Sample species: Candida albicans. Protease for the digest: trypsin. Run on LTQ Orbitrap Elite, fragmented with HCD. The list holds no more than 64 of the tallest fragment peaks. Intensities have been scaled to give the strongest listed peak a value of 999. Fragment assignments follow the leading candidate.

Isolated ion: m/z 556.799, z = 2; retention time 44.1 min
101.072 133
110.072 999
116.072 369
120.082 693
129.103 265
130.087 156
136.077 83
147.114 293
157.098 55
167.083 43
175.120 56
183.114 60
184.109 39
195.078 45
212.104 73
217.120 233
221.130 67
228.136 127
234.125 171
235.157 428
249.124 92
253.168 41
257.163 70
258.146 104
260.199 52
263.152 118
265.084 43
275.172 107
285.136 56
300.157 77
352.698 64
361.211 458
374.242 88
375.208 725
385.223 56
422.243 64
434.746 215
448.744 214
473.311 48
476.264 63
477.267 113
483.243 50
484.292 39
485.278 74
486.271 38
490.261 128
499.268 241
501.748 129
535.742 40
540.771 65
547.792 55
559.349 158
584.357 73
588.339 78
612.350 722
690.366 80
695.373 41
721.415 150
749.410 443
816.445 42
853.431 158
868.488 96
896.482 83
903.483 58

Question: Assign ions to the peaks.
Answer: 116.072 [y1]; 217.120 [y2]; 385.223 [b3]; 484.292 [b4]; 612.350 [b5]; 749.410 [b6]; 375.208 [b6(2+)]; 896.482 [b7]; 448.744 [b7(2+)]; 499.268 [b8(2+)]; 483.243 [y4-H2O]; 253.168 [b2-NH3]; 490.261 [b8-H2O(2+)]; 584.357 [a5]; 721.415 [a6]; 868.488 [a7]; 547.792 [precursor-H2O(2+)]; 221.130 [internal FT-CO]; 228.136 [internal VQ]; 249.124 [internal FT]; 285.136 [internal HF]; 101.072 [immonium Q]; 110.072 [immonium H]; 120.082 [immonium F]

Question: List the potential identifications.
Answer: LRDVQHFTP (confident)

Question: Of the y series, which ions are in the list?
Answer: y1 and y2.